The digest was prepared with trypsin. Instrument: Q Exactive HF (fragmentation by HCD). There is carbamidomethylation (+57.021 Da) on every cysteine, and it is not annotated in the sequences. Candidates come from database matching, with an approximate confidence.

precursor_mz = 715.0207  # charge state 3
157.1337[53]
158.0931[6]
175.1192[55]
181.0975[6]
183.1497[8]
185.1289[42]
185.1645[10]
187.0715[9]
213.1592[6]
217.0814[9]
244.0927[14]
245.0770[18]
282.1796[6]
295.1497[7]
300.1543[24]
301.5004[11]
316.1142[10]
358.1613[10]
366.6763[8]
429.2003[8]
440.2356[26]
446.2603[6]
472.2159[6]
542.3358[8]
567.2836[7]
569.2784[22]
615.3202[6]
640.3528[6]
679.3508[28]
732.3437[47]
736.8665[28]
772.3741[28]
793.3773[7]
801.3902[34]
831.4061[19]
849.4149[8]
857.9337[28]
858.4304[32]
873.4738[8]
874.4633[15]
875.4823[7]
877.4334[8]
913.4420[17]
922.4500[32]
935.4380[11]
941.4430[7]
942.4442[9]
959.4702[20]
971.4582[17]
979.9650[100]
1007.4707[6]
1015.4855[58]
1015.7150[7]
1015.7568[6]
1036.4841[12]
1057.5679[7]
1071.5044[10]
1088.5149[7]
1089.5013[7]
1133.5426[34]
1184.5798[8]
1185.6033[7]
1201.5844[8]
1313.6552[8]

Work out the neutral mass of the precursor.
From (m/z − 1.00728) × 3 we get 2142.040 Da.

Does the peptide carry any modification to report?
No, nothing to report.

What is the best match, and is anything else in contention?
LADELEDRIEQVYEQHR 99%

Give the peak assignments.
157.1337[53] [a2]
158.0931[6] [y1-NH3]
175.1192[55] [y1]
181.0975[6] [none]
183.1497[8] [none]
185.1289[42] [b2]
185.1645[10] [none]
187.0715[9] [internal AD]
213.1592[6] [none]
217.0814[9] [internal DE-CO]
244.0927[14] [none]
245.0770[18] [internal DE]
282.1796[6] [none]
295.1497[7] [y2-NH3]
300.1543[24] [b3]
301.5004[11] [none]
316.1142[10] [internal ADE]
358.1613[10] [y5-NH3^2+]
366.6763[8] [y5^2+]
429.2003[8] [b4]
440.2356[26] [y3]
446.2603[6] [none]
472.2159[6] [none]
542.3358[8] [none]
567.2836[7] [none]
569.2784[22] [y4]
615.3202[6] [none]
640.3528[6] [none]
679.3508[28] [y10^2+]
732.3437[47] [y5]
736.8665[28] [y11^2+]
772.3741[28] [none]
793.3773[7] [none]
801.3902[34] [y12^2+]
831.4061[19] [y6]
849.4149[8] [y13-NH3^2+]
857.9337[28] [y13^2+]
858.4304[32] [y13^2+ isotope]
873.4738[8] [none]
874.4633[15] [none]
875.4823[7] [none]
877.4334[8] [none]
913.4420[17] [y14-H2O^2+]
922.4500[32] [y14^2+]
935.4380[11] [none]
941.4430[7] [none]
942.4442[9] [b8]
959.4702[20] [y7]
971.4582[17] [y15-NH3^2+]
979.9650[100] [y15^2+]
1007.4707[6] [none]
1015.4855[58] [y16^2+]
1015.7150[7] [none]
1015.7568[6] [none]
1036.4841[12] [none]
1057.5679[7] [none]
1071.5044[10] [none]
1088.5149[7] [y8]
1089.5013[7] [none]
1133.5426[34] [none]
1184.5798[8] [b10]
1185.6033[7] [none]
1201.5844[8] [y9]
1313.6552[8] [none]